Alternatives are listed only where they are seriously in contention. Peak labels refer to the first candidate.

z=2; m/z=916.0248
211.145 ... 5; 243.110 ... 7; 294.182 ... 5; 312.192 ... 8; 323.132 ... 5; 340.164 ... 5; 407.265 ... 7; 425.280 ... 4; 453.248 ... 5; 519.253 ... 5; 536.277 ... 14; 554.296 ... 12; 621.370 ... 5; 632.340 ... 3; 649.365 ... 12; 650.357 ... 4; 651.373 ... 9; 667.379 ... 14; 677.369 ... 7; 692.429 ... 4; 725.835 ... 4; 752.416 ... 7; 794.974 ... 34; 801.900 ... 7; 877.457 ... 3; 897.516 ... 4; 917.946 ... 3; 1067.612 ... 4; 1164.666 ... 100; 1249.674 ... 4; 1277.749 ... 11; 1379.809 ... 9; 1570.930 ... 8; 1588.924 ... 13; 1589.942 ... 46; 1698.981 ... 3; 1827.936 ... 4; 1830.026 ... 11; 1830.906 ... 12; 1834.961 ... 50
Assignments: y10 = 1164.67 | y14++ = 794.97 | b6 = 667.38 | b5-H2O = 536.28 | y14 = 1588.92 | b6-H2O = 649.37 | b5 = 554.30 | y11 = 1277.75 | y5 = 651.37 | y14-H2O = 1570.93 | internal PLT = 312.19 | b2 = 243.11 | internal PAVFVY = 677.37 | b3 = 340.16 | b4 = 453.25 | b3-NH3 = 323.13 | internal PL = 211.15 | internal PLT-H2O = 294.18 | internal PLTL = 425.28 | y9 = 1067.61 | b6-NH3 = 650.36 | y7 = 897.52 | y15-H2O = 1698.98
Putative IDs:
* NQPLTLPAVFVYIEVK (prob. 99%)
Modified residues: none; Molecular formula: C88H139N19O23; Monoisotopic mass: 1830.0291 Da; Mass error: +3.2 ppm; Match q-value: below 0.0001; Protein: 1-phosphatidylinositol 4,5-bisphosphate phosphodiesterase beta-1 (PLCB1, Q9NQ66); Organism: Homo sapiens; Measured neutral mass: 1830.035 Da; Stretches of unproven order: N1-Q2, A8-V9, F10-V11, Y12-K16

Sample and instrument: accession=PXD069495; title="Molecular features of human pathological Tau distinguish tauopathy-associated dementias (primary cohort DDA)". Sample origin: Homo sapiens. Experimental condition: material: cerebral cortex; clinical group: chronic traumatic encephalopathy; extract: sarkosyl-insoluble fraction. Digestion of the proteins employed trypsin. Run on timsTOF Pro.